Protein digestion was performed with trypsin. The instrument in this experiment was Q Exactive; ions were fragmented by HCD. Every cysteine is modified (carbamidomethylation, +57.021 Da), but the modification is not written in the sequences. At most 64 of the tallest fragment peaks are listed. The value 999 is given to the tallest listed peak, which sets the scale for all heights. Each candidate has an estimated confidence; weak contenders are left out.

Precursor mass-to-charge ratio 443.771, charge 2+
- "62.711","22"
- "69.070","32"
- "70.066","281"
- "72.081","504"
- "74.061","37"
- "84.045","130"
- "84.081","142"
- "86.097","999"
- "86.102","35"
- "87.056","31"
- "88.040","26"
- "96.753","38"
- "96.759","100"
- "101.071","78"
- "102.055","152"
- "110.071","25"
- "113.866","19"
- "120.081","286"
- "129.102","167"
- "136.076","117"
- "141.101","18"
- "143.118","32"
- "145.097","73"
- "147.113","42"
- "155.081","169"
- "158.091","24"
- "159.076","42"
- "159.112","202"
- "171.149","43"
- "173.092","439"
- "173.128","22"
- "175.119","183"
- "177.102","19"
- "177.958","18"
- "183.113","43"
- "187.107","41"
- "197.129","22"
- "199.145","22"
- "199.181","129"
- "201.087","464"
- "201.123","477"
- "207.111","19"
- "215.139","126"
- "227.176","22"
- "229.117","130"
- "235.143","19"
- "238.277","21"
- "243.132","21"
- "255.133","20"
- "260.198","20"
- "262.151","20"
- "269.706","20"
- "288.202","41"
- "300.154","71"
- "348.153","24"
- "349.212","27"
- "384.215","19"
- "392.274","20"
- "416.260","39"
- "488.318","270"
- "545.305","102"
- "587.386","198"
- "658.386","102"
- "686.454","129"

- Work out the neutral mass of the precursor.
  Evaluating 2 × (m/z − 1.00728) gives 885.527 Da.

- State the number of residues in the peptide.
  8 residues long.

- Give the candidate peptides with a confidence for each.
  {"AEVVSLLR": "high, 98%"}

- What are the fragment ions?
  72.081  immonium V
84.045  immonium E-H2O
86.097  immonium L/I
102.055  immonium E
158.091  y1-NH3
159.112  internal VS-CO
171.149  internal VV-CO
173.092  a2
173.128  internal SL-CO
175.119  y1
183.113  internal SL-H2O
187.107  internal VS
199.145  internal VV
199.181  internal LL-CO
201.087  b2
201.123  internal SL
227.176  internal LL
229.117  internal EV
288.202  y2
300.154  b3
488.318  y4
587.386  y5
686.454  y6

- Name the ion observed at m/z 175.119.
  m/z 175.119 is identified as y1, representing the last residue (R), charge 1+.